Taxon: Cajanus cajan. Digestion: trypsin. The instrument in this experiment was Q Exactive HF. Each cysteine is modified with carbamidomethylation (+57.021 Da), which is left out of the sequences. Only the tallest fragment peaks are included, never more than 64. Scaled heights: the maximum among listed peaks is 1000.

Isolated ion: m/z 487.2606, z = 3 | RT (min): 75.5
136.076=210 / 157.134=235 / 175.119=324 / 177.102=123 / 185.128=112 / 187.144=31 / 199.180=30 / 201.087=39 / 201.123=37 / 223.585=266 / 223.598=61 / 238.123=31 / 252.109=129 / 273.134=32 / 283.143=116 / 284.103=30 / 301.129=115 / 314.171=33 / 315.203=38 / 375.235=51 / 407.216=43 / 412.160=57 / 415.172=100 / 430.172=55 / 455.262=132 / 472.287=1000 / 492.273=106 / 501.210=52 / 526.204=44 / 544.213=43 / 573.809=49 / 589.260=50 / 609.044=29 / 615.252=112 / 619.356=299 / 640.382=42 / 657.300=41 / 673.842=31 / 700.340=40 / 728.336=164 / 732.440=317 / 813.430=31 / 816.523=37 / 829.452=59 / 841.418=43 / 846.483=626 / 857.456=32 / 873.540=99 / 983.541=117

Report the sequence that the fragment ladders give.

The precursor at m/z 487.2606, charge 3+, has a neutral mass of 1458.760 Da.

y-ion series, C-terminus onward, starting at 19.018 (water plus a proton):
y1 175.119: +156.101 = R
y3 375.235: +200.116 = a gap that fits L/I + S, or T + V (order open)
y4 472.287: +97.052 = P
y5 619.356: +147.069 = F
y6 732.440: +113.084 = L/I
y7 846.483: +114.043 = N
y8 983.541: +137.058 = H
Gap between the last y ion and the whole peptide (MH+): 476.23 = a gap, left open

Here is the b series, read from the N-terminus and starting from a proton (1.007):
b2 185.128: +184.121 = a gap that fits A + L/I (order open)
b3 314.171: +129.043 = E
b? 728.336: +414.165 = a gap, left open
b? 841.418: +113.082 = L/I

Between the cleavages of b 314.171 and y 983.541, by the precursor mass: 163.06 = Y

Together the steps give {184.121}EYHNLFP{200.116}R, with each open stretch written as its mass. Mass does not tell L from I, so L stands for either.

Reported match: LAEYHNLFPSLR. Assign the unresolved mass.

Gap 184.121 -> LA (184.121)
Gap 200.116 -> SL (200.116)
Calculated mass 1458.762 Da; observed 1458.760 Da.

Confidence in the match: 99%
Peaks accounted for: 136.076: imm Y, 157.134: a2, 175.119: y1, 185.128: b2, 201.087: internal-AE, 201.123: internal-SL, 252.109: internal-HN, 273.134: internal-YH-CO, 301.129: internal-YH, 314.171: b3, 375.235: y3, 412.160: internal-EYH-H2O, 415.172: internal-YHN, 430.172: internal-EYH, 455.262: y4-NH3, 472.287: y4, 492.273: y8^2+, 501.210: internal-AEYH, 544.213: internal-EYHN, 573.809: y9^2+, 619.356: y5, 673.842: y11^2+, 700.340: a6, 728.336: b6, 732.440: y6, 813.430: a7, 829.452: y7-NH3, 841.418: b7, 846.483: y7, 983.541: y8